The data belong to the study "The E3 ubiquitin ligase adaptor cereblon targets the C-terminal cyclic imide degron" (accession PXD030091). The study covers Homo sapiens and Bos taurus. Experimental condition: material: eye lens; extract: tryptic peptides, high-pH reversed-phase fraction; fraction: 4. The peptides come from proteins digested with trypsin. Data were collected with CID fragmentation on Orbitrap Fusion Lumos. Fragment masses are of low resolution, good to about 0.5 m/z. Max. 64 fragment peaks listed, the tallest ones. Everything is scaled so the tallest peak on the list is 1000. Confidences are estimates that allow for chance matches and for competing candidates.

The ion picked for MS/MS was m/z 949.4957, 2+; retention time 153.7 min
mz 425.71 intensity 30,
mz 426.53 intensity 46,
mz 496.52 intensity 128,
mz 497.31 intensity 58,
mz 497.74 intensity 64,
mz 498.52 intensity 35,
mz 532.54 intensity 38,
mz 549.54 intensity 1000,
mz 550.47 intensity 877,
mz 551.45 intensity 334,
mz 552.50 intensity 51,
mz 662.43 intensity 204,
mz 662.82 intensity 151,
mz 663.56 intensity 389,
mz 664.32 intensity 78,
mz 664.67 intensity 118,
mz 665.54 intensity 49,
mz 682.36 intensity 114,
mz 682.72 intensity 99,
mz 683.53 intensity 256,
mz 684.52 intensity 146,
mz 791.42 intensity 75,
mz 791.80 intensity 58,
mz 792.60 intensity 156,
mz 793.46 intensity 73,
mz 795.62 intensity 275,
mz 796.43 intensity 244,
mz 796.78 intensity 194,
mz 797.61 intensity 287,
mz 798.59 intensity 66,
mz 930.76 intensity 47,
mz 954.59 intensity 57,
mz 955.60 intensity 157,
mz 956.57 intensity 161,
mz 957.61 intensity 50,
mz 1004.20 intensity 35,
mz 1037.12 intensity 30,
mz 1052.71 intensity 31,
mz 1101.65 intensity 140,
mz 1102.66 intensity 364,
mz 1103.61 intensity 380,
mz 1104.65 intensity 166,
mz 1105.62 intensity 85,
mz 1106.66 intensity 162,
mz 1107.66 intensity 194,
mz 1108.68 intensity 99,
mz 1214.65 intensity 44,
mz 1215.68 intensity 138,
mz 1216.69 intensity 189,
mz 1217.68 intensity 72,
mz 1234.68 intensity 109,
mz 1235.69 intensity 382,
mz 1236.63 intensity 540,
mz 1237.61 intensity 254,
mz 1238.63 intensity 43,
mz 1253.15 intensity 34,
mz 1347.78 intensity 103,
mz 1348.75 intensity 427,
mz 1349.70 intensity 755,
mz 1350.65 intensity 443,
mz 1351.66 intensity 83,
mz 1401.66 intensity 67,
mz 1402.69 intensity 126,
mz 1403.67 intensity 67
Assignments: y4 at 549.54 | y5 +L at 662.43 | y6 +E at 791.42 | y7 +Y at 954.59 | y8 +F at 1101.65 | y9 +I at 1214.65 | b7 at 797.61 | b9 +FY at 1107.66 | b10 +E at 1236.63 | b11 +L at 1349.70 | b7+i at 798.59 | b9+i at 1108.68 | b10+i at 1237.61 | b11+i at 1350.65
Candidate sequences:
#1 VLEGVWIFYELPNYR (prob. 0.95)
Modifications: none | Formula: C93H132N20O23 | Theoretical neutral mass: 1896.9774 Da | Mass error: -0.3 ppm | Cleavages seen: 6 of 14 | Protein match: Gamma-crystallin S (CRYGS, P22914) | Neutral mass: 1896.977 Da